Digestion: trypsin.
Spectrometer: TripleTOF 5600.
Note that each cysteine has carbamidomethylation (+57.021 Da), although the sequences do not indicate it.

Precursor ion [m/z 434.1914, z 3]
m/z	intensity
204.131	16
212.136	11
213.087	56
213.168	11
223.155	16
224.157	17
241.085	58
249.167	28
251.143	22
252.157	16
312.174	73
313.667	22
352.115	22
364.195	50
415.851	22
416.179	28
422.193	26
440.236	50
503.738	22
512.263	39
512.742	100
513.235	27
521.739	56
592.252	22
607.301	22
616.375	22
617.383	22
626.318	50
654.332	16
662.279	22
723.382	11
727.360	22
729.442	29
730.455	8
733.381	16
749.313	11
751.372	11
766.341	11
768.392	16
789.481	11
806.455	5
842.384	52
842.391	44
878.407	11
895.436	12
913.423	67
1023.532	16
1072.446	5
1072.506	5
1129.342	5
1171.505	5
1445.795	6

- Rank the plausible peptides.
  EEEADTWQHR
Confidence in the match: 0.99
Other possibilities: n/a

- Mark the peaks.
  b2-H2O: 241.085
y2: 312.174
y4++: 313.667
y3: 440.236
y8-H2O++: 512.742
y8-NH3++: 513.235
y8++: 521.739
y4: 626.318
y5: 727.360
y6: 842.391
y7: 913.423
y9: 1171.505